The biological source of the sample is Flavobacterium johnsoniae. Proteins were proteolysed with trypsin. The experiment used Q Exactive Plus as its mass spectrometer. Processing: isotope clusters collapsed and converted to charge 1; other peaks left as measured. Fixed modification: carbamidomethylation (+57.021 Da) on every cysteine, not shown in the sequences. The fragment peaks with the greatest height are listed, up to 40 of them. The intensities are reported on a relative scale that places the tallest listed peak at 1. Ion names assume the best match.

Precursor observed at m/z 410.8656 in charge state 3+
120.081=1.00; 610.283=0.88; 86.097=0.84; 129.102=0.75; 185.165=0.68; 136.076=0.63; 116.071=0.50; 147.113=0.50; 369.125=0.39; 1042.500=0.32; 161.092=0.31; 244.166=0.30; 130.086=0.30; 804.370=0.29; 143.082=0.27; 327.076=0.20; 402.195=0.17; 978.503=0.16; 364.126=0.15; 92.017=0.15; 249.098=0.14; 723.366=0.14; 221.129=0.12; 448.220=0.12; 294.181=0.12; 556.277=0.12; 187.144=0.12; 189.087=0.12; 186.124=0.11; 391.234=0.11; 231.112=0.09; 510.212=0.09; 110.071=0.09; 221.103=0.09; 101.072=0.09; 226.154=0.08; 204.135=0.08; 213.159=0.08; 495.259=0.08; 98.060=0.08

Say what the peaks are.
y1 +K at 147.113, y2 +P at 244.166, y3 +F at 391.234, y7^2 at 448.220, y8 +F at 1042.500, b2 +ST at 189.087, y1-H2O at 129.102, y1-NH3 at 130.086, y2-H2O at 226.154, y8-CH4SO at 978.503, a2 at 161.092, Imm-F at 120.081

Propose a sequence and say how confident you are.
STFNDM(ox)KFPK
Estimated probability: 0.99